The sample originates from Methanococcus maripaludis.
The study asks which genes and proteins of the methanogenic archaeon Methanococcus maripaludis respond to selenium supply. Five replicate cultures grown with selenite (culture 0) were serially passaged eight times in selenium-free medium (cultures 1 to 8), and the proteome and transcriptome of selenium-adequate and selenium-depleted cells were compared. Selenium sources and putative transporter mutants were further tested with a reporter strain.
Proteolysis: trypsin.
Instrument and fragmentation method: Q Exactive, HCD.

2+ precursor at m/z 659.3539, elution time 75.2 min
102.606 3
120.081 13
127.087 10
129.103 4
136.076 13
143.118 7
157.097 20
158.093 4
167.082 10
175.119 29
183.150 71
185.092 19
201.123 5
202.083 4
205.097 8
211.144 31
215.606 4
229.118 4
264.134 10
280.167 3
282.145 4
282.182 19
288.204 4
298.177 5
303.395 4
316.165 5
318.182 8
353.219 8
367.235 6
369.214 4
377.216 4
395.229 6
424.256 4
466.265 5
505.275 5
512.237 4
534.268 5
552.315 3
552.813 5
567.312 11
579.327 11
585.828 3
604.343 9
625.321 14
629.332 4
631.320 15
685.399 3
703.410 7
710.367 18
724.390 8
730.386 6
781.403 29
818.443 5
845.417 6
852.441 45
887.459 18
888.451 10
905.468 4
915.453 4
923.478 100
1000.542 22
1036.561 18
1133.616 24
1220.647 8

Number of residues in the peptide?
Length: 12 residues.

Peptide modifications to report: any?
Negative.

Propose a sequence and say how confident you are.
PSPIAAAMYQLR, probability 0.99

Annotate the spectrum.
175.119	y1
288.204	y2
579.327	y4
710.367	y5
781.403	y6
852.441	y7
923.478	y8
1036.561	y9
1133.616	y10
567.312	y10(2+)
1220.647	y11
185.092	b2
282.145	b3
395.229	b4
466.265	b5
158.093	y1-NH3
167.082	b2-H2O
264.134	b3-H2O
377.216	b4-H2O
157.097	a2
367.235	a4
183.150	int. PI-CO
211.144	int. PI
280.167	int. SPI-H2O
282.182	int. PIA
298.177	int. SPI
353.219	int. PIAA
369.214	int. SPIA
424.256	int. PIAAA
136.076	immonium Y

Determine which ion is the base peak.
The ion at m/z 923.478 is y8, corresponding to the last 8 residues (AAAMYQLR), charge 1+.